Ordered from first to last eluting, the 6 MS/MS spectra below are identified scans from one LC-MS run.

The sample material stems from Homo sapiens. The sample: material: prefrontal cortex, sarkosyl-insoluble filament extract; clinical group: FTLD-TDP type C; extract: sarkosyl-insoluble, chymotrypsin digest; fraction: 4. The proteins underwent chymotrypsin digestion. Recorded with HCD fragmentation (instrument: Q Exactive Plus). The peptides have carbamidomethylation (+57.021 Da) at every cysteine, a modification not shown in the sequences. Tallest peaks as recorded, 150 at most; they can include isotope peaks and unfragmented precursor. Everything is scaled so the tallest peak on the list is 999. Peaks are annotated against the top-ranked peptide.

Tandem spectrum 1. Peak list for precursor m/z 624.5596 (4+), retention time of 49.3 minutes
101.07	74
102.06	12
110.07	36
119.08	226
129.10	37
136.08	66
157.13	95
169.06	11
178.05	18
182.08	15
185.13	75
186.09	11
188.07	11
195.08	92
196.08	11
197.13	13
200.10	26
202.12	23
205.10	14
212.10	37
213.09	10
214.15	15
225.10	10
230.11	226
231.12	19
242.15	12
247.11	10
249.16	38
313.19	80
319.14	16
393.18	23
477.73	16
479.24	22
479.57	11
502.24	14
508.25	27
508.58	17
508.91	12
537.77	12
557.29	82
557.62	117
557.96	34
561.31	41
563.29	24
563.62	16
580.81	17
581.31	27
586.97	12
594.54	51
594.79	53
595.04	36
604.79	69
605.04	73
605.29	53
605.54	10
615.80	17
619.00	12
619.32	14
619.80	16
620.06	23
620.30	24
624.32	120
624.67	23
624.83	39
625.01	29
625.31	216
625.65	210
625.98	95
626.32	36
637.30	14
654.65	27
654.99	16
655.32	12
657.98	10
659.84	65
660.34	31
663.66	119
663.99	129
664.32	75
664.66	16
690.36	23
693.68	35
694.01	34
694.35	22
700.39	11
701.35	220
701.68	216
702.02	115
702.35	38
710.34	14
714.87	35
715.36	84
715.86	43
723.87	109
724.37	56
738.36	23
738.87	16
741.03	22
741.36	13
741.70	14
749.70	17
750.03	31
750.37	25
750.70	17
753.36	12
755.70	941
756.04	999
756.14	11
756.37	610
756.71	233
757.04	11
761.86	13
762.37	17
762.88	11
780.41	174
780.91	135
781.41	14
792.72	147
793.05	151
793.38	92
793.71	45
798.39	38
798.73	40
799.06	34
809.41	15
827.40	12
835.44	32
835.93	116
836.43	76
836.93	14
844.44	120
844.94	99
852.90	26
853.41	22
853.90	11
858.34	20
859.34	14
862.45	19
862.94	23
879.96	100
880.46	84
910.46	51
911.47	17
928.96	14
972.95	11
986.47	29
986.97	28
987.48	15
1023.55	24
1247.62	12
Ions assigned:
| m/z | ion |
|---|---|
| 101.07 | immonium Q |
| 102.06 | immonium E |
| 136.08 | immonium Y |
| 202.12 | a2 |
| 205.10 | y1 |
| 212.10 | b2-H2O |
| 213.09 | b2-NH3 |
| 230.11 | b2 |
| 231.12 | b2 isotope |
| 393.18 | b3 |
| 561.31 | y4 |
| 619.80 | prec-H2O⁴⁺ |
| 620.06 | prec-H2O⁴⁺ isotope |
| 620.30 | prec-H2O⁴⁺ 2nd isotope |
| 663.66 | y17³⁺ |
| 663.99 | y17³⁺ isotope |
| 664.32 | y17³⁺ 2nd isotope |
| 664.66 | y17³⁺ 3rd isotope |
| 701.35 | y18³⁺ |
| 701.68 | y18³⁺ isotope |
| 702.02 | y18³⁺ 2nd isotope |
| 702.35 | y18³⁺ 3rd isotope |
| 738.36 | y12²⁺ |
| 738.87 | y12²⁺ isotope |
| 755.70 | y19³⁺ |
| 756.04 | y19³⁺ isotope |
| 756.37 | y19³⁺ 2nd isotope |
| 756.71 | y19³⁺ 3rd isotope |
| 798.39 | y20³⁺ |
| 798.73 | y20³⁺ isotope |
| 799.06 | y20³⁺ 2nd isotope |
| 835.93 | y14-H2O²⁺ |
| 836.43 | y14-H2O²⁺ isotope |
| 836.93 | y14-H2O²⁺ 2nd isotope |
| 928.96 | y16-NH3²⁺ |
| 986.47 | y17-NH3²⁺ |
| 986.97 | y17-NH3²⁺ isotope |
| 987.48 | y17-NH3²⁺ 2nd isotope |
Best match: TQYIDGQGRPRTSQSEETRVW via the M+1 peak, 90%
Molecular formula: C105H164N34O37 | Share of listed intensity explained: 50% | Observed mass: 2494.209 Da (M+1 peak)

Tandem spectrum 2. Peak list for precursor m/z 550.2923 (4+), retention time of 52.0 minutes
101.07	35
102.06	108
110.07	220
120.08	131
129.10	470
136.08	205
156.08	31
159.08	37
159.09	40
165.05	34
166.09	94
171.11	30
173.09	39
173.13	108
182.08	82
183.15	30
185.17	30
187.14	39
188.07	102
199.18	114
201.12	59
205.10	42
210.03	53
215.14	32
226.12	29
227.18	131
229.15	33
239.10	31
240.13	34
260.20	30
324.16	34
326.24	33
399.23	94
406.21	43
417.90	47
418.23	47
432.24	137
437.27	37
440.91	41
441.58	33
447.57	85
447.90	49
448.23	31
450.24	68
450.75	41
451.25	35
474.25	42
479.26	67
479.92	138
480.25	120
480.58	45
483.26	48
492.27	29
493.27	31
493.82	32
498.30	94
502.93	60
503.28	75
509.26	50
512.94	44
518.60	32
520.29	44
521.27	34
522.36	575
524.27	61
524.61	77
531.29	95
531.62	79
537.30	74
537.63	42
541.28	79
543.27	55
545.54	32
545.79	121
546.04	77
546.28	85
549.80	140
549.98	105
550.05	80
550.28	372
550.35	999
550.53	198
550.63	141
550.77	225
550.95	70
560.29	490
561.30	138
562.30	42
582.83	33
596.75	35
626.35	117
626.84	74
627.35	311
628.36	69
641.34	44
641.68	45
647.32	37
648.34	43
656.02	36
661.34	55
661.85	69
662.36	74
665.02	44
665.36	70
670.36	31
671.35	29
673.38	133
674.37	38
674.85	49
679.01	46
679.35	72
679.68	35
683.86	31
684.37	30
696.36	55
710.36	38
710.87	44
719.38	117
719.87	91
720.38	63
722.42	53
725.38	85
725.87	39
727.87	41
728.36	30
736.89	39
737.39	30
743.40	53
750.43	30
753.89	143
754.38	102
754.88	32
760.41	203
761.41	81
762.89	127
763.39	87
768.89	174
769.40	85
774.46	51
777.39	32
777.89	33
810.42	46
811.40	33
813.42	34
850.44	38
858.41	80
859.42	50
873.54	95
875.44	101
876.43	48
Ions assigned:
| m/z | ion |
|---|---|
| 101.07 | immonium Q |
| 102.06 | immonium E |
| 159.09 | immonium W |
| 205.10 | y1 |
| 399.23 | b3 |
| 417.90 | b10³⁺ |
| 418.23 | b10³⁺ isotope |
| 432.24 | y3 |
| 441.58 | b11³⁺ |
| 479.92 | b12³⁺ |
| 480.25 | b12³⁺ isotope |
| 480.58 | b12³⁺ 2nd isotope |
| 498.30 | b4 |
| 524.27 | y13³⁺ |
| 524.61 | y13³⁺ isotope |
| 543.27 | y4-NH3 |
| 545.54 | prec-H2O⁴⁺ |
| 545.79 | prec-NH3⁴⁺ |
| 546.04 | prec-NH3⁴⁺ isotope |
| 560.29 | y4 |
| 561.30 | y4 isotope |
| 562.30 | y4 2nd isotope |
| 626.35 | b10²⁺ |
| 626.84 | b10²⁺ isotope |
| 627.35 | b5 |
| 641.34 | b16³⁺ |
| 641.68 | b16³⁺ isotope |
| 661.85 | b11²⁺ |
| 662.36 | b11²⁺ isotope |
| 665.02 | b17³⁺ |
| 665.36 | b17³⁺ isotope |
| 673.38 | y5 |
| 710.36 | b12-H2O²⁺ |
| 710.87 | b12-NH3²⁺ |
| 719.38 | b12²⁺ |
| 719.87 | b12²⁺ isotope |
| 720.38 | b12²⁺ 2nd isotope |
| 753.89 | b13-H2O²⁺ |
| 754.38 | b13-H2O²⁺ isotope |
| 754.88 | b13-H2O²⁺ 2nd isotope |
| 760.41 | y6 |
| 761.41 | y6 isotope |
| 762.89 | b13²⁺ |
| 763.39 | b13²⁺ isotope |
| 777.39 | y13-NH3²⁺ |
| 777.89 | y13-NH3²⁺ isotope |
| 810.42 | b14-H2O²⁺ |
| 850.44 | y14²⁺ |
| 858.41 | y7-NH3 |
| 859.42 | y7-NH3 isotope |
| 875.44 | y7 |
| 876.43 | y7 isotope |
Best match: RELVEPRKQDADSLQRAW via the M+1 peak, 99%
Molecular formula: C94H153N31O30 | Share of listed intensity explained: 36% | Protein match: Farnesyl pyrophosphate synthase (FDPS, P14324) | Taxon: Homo sapiens | Observed mass: 2197.140 Da (M+1 peak)

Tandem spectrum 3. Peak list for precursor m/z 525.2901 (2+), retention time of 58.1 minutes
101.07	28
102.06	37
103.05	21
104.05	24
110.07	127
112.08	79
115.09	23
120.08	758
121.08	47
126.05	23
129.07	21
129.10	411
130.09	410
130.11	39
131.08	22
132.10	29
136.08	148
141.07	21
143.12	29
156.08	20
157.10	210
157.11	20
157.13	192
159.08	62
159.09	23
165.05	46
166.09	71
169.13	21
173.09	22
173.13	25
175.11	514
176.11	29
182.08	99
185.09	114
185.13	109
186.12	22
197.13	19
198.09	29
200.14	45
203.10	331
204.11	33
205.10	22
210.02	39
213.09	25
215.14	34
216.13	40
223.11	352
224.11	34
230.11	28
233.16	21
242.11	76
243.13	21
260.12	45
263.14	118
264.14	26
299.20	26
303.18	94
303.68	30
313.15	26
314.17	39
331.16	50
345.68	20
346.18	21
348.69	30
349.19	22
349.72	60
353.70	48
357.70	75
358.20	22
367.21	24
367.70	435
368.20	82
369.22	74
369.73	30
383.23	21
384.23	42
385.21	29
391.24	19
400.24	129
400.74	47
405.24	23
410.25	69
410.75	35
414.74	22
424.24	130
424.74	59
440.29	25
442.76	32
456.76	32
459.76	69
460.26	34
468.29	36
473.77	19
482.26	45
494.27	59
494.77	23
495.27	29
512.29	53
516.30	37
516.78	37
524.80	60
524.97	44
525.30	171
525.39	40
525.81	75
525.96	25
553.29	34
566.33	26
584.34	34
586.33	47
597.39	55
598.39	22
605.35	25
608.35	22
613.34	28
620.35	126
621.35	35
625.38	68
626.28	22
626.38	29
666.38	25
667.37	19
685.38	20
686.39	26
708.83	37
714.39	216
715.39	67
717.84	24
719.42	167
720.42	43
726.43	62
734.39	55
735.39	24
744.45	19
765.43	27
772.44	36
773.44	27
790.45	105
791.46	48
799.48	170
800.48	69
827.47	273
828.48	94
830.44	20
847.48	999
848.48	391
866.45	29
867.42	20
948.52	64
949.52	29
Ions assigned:
| m/z | ion |
|---|---|
| 101.07 | immonium Q |
| 120.08 | immonium F |
| 121.08 | immonium F isotope |
| 129.07 | internal-GA |
| 131.08 | internal-TG-CO |
| 141.07 | internal-TG-H2O |
| 159.08 | internal-TG |
| 175.11 | a2 |
| 176.11 | a2 isotope |
| 185.09 | b2-H2O |
| 203.10 | b2 |
| 204.11 | b2 isotope |
| 205.10 | y2-H2O |
| 223.11 | y2 |
| 224.11 | y2 isotope |
| 230.11 | internal-TGA |
| 242.11 | b3-H2O |
| 260.12 | b3 |
| 313.15 | b4-H2O |
| 331.16 | b4 |
| 348.69 | b7-H2O²⁺ |
| 349.19 | b7-H2O²⁺ isotope |
| 357.70 | b7²⁺ |
| 358.20 | b7²⁺ isotope |
| 405.24 | b8-H2O²⁺ |
| 424.24 | y8²⁺ |
| 424.74 | y8²⁺ isotope |
| 586.33 | b6 |
| 620.35 | y5 |
| 621.35 | y5 isotope |
| 714.39 | b7 |
| 715.39 | b7 isotope |
| 719.42 | y6 |
| 720.42 | y6 isotope |
| 790.45 | y7 |
| 791.46 | y7 isotope |
| 799.48 | a8 |
| 800.48 | a8 isotope |
| 827.47 | b8 |
| 828.48 | b8 isotope |
| 830.44 | y8-NH3 |
| 847.48 | y8 |
| 848.48 | y8 isotope |
| 948.52 | y9 |
| 949.52 | y9 isotope |
Best match: TTGAVRQIFG, 99%
Molecular formula: C46H76N14O14 | Share of listed intensity explained: 50% | Protein match: Myelin proteolipid protein (PLP1, P60201) | Taxon: Homo sapiens | Observed mass: 1048.566 Da | Cleavage: one end was not made by the enzyme

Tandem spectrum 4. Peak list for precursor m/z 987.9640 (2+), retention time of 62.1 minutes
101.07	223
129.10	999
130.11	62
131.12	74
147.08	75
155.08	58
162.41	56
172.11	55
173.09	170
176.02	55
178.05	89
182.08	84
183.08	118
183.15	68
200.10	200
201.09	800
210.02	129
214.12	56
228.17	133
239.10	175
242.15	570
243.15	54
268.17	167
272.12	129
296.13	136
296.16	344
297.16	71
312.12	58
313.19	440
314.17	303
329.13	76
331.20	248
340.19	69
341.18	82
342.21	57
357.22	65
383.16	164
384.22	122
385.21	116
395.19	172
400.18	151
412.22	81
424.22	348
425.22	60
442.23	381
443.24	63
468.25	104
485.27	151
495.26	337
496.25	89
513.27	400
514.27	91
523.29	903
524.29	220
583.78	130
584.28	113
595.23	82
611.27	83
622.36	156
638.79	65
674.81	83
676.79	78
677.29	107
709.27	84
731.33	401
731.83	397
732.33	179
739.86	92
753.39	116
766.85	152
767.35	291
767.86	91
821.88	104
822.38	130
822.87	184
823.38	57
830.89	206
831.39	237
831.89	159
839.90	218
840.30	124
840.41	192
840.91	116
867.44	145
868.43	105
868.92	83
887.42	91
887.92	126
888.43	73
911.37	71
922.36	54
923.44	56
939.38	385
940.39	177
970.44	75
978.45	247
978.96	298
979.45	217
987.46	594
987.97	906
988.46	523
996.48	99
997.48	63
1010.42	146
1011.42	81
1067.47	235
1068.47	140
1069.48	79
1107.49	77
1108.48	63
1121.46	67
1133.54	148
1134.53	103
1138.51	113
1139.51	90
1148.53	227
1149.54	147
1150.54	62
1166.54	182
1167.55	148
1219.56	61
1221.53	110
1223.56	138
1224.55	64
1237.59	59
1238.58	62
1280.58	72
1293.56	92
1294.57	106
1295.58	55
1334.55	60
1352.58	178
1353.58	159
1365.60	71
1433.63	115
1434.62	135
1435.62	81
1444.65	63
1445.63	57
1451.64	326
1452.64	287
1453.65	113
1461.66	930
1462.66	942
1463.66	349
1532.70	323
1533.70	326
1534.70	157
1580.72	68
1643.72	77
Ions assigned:
| m/z | ion |
|---|---|
| 101.07 | immonium Q |
| 172.11 | internal-QA-CO |
| 173.09 | a2 |
| 182.08 | y1 |
| 183.08 | b2-H2O |
| 200.10 | internal-QA |
| 201.09 | b2 |
| 214.12 | internal-VGG |
| 228.17 | internal-VK |
| 239.10 | y2 |
| 242.15 | internal-LQ |
| 243.15 | internal-LQ isotope |
| 296.13 | y3 |
| 296.16 | b3-H2O |
| 297.16 | b3-H2O isotope |
| 313.19 | internal-ALQ |
| 314.17 | b3 |
| 329.13 | internal-PAC |
| 342.21 | internal-KVGG |
| 384.22 | internal-ALQA |
| 395.19 | y4 |
| 424.22 | b4-H2O |
| 425.22 | b4-H2O isotope |
| 442.23 | b4 |
| 443.24 | b4 isotope |
| 485.27 | a5 |
| 495.26 | b5-H2O |
| 496.25 | b5-H2O isotope |
| 513.27 | b5 |
| 514.27 | b5 isotope |
| 523.29 | y5 |
| 524.29 | y5 isotope |
| 595.23 | internal-PACHE |
| 611.27 | b11²⁺ |
| 622.36 | y6 |
| 676.79 | b12²⁺ |
| 677.29 | b12²⁺ isotope |
| 709.27 | internal-PACHEN |
| 731.33 | y13²⁺ |
| 731.83 | y13²⁺ isotope |
| 732.33 | y13²⁺ 2nd isotope |
| 753.39 | y7 |
| 766.85 | y14²⁺ |
| 767.35 | y14²⁺ isotope |
| 767.86 | y14²⁺ 2nd isotope |
| 821.88 | y15-H2O²⁺ |
| 822.38 | y15-H2O²⁺ isotope |
| 831.39 | b15-NH3²⁺ |
| 831.89 | b15-NH3²⁺ isotope |
| 839.90 | b15²⁺ |
| 867.44 | y8 |
| 887.42 | y16²⁺ |
| 887.92 | b17-H2O²⁺ |
| 978.45 | b9 |
| 979.45 | b9 isotope |
| 987.46 | prec²⁺ |
| 987.97 | prec²⁺ isotope |
| 988.46 | prec²⁺ 2nd isotope |
| 996.48 | y9 |
| 997.48 | y9 isotope |
| 1107.49 | b10 |
| 1133.54 | y10 |
| 1134.53 | y10 isotope |
| 1221.53 | b11 |
| 1293.56 | y11 |
| 1294.57 | y11 isotope |
| 1295.58 | y11 2nd isotope |
| 1334.55 | b12-H2O |
| 1352.58 | b12 |
| 1353.58 | b12 isotope |
| 1433.63 | b13-H2O |
| 1434.62 | b13-NH3 |
| 1435.62 | b13-NH3 isotope |
| 1444.65 | y13-NH3 |
| 1451.64 | b13 |
| 1452.64 | b13 isotope |
| 1453.65 | b13 2nd isotope |
| 1461.66 | y13 |
| 1462.66 | y13 isotope |
| 1463.66 | y13 2nd isotope |
| 1532.70 | y14 |
| 1533.70 | y14 isotope |
| 1534.70 | y14 2nd isotope |
| 1643.72 | y15-NH3 |
Best match: EALQAPACHENMVKVGGY via the M+1 peak, 99%
Molecular formula: C84H132N24O27S2 | Share of listed intensity explained: 69% | Protein match: AP-2 complex subunit alpha-1 (AP2A1, O95782) | Taxon: Homo sapiens | Observed mass: 1973.913 Da (M+1 peak)

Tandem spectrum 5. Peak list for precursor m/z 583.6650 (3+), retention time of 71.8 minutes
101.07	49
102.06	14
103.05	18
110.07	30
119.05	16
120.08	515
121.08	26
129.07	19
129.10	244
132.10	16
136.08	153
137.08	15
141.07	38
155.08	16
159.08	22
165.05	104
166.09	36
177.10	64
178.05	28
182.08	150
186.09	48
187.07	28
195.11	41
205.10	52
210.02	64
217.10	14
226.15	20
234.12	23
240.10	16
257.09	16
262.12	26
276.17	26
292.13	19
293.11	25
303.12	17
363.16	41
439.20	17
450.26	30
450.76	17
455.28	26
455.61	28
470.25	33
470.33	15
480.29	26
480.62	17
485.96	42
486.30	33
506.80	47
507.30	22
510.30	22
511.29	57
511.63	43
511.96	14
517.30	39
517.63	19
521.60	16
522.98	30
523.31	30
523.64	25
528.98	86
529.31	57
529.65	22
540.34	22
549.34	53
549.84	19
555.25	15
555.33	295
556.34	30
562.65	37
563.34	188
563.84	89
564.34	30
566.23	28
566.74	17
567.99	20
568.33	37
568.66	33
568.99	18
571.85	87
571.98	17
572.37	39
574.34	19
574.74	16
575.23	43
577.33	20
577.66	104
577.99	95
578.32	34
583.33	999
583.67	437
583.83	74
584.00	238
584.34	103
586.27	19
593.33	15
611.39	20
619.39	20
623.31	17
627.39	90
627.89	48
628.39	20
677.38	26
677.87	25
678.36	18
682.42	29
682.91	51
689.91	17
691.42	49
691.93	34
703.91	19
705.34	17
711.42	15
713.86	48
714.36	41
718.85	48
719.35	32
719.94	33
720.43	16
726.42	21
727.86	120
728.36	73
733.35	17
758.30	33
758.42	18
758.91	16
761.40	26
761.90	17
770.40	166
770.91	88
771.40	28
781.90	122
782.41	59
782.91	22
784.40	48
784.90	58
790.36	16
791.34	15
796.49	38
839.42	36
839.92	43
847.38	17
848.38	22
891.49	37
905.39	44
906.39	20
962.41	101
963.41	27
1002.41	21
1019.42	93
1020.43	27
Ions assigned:
| m/z | ion |
|---|---|
| 101.07 | immonium Q |
| 102.06 | immonium E |
| 136.08 | immonium Y |
| 137.08 | immonium Y isotope |
| 182.08 | y1 |
| 292.13 | y2-H2O |
| 293.11 | y2-NH3 |
| 450.26 | b8²⁺ |
| 450.76 | b8²⁺ isotope |
| 506.80 | b9²⁺ |
| 507.30 | b9²⁺ isotope |
| 563.34 | b10²⁺ |
| 563.84 | b10²⁺ isotope |
| 564.34 | b10²⁺ 2nd isotope |
| 577.33 | prec-H2O³⁺ |
| 577.66 | prec-NH3³⁺ |
| 577.99 | prec-NH3³⁺ isotope |
| 583.33 | prec³⁺ |
| 583.67 | prec³⁺ isotope |
| 584.00 | prec³⁺ 2nd isotope |
| 584.34 | prec³⁺ 3rd isotope |
| 623.31 | y5 |
| 627.39 | b11²⁺ |
| 627.89 | b11²⁺ isotope |
| 628.39 | b11²⁺ 2nd isotope |
| 682.42 | b12-H2O²⁺ |
| 682.91 | b12-NH3²⁺ |
| 691.42 | b12²⁺ |
| 691.93 | b12²⁺ isotope |
| 711.42 | b13-NH3²⁺ |
| 719.94 | b13²⁺ |
Best match: SRGVRLTELLKQGQY via the M+1 peak, 99%
Molecular formula: C76H130N24O23 | Share of listed intensity explained: 39% | Protein match: ATP synthase F(1) complex subunit alpha, mitochondrial (ATP5F1A, P25705) | Taxon: Homo sapiens | Observed mass: 1747.973 Da (M+1 peak)

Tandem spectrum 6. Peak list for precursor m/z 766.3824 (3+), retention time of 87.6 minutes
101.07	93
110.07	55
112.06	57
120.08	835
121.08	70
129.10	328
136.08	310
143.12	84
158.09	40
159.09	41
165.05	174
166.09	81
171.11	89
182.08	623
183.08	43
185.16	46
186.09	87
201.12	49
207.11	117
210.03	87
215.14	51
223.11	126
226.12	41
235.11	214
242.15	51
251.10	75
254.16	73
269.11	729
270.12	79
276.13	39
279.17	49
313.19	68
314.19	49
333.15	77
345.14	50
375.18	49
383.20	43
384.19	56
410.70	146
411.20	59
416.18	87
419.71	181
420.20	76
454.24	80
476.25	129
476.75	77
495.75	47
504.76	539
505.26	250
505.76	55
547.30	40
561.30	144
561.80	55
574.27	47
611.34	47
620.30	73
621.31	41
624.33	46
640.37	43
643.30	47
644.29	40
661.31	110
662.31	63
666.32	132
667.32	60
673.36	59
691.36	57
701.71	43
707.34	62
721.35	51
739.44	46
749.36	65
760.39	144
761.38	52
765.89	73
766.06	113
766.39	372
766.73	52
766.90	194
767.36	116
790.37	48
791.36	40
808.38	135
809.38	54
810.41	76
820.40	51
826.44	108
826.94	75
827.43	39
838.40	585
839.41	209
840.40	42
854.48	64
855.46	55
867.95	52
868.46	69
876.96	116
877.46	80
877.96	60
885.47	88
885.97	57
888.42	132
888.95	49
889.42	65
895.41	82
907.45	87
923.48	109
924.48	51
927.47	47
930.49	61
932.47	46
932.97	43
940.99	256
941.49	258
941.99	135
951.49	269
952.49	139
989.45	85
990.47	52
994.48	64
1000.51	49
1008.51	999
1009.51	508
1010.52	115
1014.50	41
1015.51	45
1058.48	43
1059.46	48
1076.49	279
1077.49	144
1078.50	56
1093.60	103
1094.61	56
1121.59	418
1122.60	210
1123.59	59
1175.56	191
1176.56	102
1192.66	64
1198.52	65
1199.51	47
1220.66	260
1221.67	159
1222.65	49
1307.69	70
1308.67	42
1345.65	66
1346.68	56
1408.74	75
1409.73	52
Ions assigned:
| m/z | ion |
|---|---|
| 101.07 | immonium Q |
| 120.08 | immonium F |
| 121.08 | immonium F isotope |
| 136.08 | immonium Y |
| 143.12 | internal-LG-CO |
| 171.11 | internal-LG |
| 182.08 | y1 |
| 183.08 | y1 isotope |
| 207.11 | internal-FS-CO |
| 235.11 | internal-FS |
| 242.15 | internal-ALG |
| 251.10 | y2-H2O |
| 254.16 | b2 |
| 269.11 | y2 |
| 270.12 | y2 isotope |
| 276.13 | internal-QF |
| 345.14 | internal-DTQ |
| 375.18 | b7-H2O²⁺ |
| 383.20 | b3 |
| 384.19 | b7²⁺ |
| 410.70 | b8-H2O²⁺ |
| 411.20 | b8-H2O²⁺ isotope |
| 416.18 | y3 |
| 419.71 | b8²⁺ |
| 420.20 | b8²⁺ isotope |
| 454.24 | b4 |
| 476.25 | b9²⁺ |
| 476.75 | b9²⁺ isotope |
| 495.75 | b10-H2O²⁺ |
| 504.76 | b10²⁺ |
| 505.26 | b10²⁺ isotope |
| 505.76 | b10²⁺ 2nd isotope |
| 561.30 | b11²⁺ |
| 561.80 | b11²⁺ isotope |
| 666.32 | b6 |
| 667.32 | b6 isotope |
| 749.36 | b7-H2O |
| 810.41 | a8 |
| 820.40 | b8-H2O |
| 826.44 | b16²⁺ |
| 826.94 | b16²⁺ isotope |
| 838.40 | b8 |
| 839.41 | b8 isotope |
| 840.40 | b8 2nd isotope |
| 867.95 | b17-H2O²⁺ |
| 876.96 | b17²⁺ |
| 877.46 | b17²⁺ isotope |
| 877.96 | b17²⁺ 2nd isotope |
| 940.99 | b18²⁺ |
| 941.49 | b18²⁺ isotope |
| 941.99 | b18²⁺ 2nd isotope |
| 951.49 | b9 |
| 952.49 | b9 isotope |
| 989.45 | y8 |
| 1008.51 | b10 |
| 1009.51 | b10 isotope |
| 1010.52 | b10 2nd isotope |
| 1058.48 | y9-H2O |
| 1059.46 | y9-NH3 |
| 1076.49 | y9 |
| 1077.49 | y9 isotope |
| 1078.50 | y9 2nd isotope |
| 1093.60 | a11 |
| 1094.61 | a11 isotope |
| 1121.59 | b11 |
| 1122.60 | b11 isotope |
| 1175.56 | y10 |
| 1176.56 | y10 isotope |
| 1192.66 | a12 |
| 1220.66 | b12 |
| 1221.67 | b12 isotope |
| 1307.69 | b13 |
| 1345.65 | y12 |
| 1408.74 | b14 |
Best match: RPEAPDTALGIVSTKDTQFSY via the M+1 peak, 90%
Molecular formula: C101H158N26O35 | Share of listed intensity explained: 69% | Protein match: Immunoglobulin superfamily member 8 (IGSF8, Q969P0) | Taxon: Homo sapiens | Observed mass: 2296.125 Da (M+1 peak)